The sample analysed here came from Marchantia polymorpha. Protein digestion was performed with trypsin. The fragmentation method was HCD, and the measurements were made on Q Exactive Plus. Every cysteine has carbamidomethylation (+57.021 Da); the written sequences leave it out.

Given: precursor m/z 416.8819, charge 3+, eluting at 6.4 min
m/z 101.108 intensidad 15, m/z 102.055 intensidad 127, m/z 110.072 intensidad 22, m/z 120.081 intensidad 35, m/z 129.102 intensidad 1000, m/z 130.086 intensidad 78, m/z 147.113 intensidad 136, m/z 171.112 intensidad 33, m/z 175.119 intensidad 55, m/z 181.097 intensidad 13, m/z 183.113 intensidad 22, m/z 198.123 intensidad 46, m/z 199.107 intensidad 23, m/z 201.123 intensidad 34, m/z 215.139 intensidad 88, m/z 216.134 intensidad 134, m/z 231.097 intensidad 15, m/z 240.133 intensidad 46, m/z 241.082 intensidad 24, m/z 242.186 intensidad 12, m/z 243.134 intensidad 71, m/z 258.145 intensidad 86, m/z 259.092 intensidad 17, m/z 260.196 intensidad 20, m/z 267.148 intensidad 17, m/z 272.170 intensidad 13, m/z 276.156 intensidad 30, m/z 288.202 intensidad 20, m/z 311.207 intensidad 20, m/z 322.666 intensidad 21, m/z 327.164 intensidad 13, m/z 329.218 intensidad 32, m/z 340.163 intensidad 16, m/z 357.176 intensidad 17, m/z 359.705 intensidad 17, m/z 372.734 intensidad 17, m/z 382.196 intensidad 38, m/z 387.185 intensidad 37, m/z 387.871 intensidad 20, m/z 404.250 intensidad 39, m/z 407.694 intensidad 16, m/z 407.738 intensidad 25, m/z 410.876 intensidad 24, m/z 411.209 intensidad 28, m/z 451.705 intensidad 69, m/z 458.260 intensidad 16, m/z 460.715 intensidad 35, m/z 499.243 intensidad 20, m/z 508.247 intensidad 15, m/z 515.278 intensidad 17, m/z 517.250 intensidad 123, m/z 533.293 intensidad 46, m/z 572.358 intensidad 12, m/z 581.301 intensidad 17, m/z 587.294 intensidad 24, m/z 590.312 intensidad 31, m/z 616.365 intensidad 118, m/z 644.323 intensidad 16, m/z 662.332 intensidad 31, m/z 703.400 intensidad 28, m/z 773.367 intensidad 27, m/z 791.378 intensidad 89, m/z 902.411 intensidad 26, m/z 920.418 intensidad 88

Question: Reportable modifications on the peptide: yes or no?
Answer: No reportable modification.

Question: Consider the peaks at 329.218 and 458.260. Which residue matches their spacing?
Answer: It works out to 129.042, which fits glutamate (E) (residue mass 129.043).

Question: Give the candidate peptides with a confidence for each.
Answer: {"SKIEEEEKEK": "99%"}

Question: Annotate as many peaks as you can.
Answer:
imm(K) 101.108
imm(E) 102.055
y1-H2O 129.102
y1-NH3 130.086
y1 147.113
b2-H2O 198.123
b2-NH3 199.107
internal-IE-CO 215.139
b2 216.134
internal-EE-CO 231.097
internal-EE-H2O 241.082
internal-KI 242.186
internal-IE 243.134
y2-H2O 258.145
internal-EE 259.092
y4++ 267.148
y2 276.156
b3-H2O 311.207
y5-H2O++ 322.666
b3 329.218
y6-H2O++ 387.185
y9+++ 387.871
y3 404.250
p-H2O+++ 410.876
p-NH3+++ 411.209
y7-H2O++ 451.705
b4 458.260
y7++ 460.715
y8-H2O++ 508.247
y4-H2O 515.278
y8++ 517.250
y4 533.293
y9++ 581.301
y5-H2O 644.323
y5 662.332
y6-H2O 773.367
y6 791.378
y7-H2O 902.411
y7 920.418